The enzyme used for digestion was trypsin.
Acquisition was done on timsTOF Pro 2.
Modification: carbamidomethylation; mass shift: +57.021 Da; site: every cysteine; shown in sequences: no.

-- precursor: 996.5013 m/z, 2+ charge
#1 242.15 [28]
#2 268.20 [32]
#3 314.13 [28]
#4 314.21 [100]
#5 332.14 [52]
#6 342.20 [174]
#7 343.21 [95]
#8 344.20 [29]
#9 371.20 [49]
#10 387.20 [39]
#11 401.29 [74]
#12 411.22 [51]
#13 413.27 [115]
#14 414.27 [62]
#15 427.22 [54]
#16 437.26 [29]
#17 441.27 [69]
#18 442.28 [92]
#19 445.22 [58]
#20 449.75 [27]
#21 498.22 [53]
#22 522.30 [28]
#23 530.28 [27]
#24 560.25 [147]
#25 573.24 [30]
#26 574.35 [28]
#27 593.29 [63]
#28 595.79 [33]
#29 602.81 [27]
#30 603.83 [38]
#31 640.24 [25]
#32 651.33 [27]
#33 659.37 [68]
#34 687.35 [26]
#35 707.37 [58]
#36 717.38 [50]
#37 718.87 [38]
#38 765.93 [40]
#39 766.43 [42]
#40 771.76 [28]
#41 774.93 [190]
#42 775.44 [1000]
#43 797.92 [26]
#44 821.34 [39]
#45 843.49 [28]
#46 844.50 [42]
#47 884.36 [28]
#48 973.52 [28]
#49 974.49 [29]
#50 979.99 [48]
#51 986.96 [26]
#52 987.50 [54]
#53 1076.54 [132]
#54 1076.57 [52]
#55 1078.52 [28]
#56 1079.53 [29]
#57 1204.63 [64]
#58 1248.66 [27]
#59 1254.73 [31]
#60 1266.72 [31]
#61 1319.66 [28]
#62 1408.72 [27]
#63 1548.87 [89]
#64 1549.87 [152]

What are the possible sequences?
(+42.01)-TSTLDLDKGCTVEELLR (very high)

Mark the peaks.
560.25 [b5]; 1076.54 [y9]; 401.29 [y3]; 659.37 [y5]; 1204.63 [y10]; 445.22 [b4]; 427.22 [b4-H2O]; 987.50 [precursor-H2O^2+]; 332.14 [b3]; 1319.66 [y11]; 314.13 [b3-H2O]; 602.81 [y10^2+]; 651.33 [y11-H2O^2+]
Apparently also in the isolation window: VELVPPTPAEIPTAIQSVK/2 at m/z 995.07, with 441.27 [b4]; 574.35 [y5]; 843.49 [y8]; 1548.87 [y15]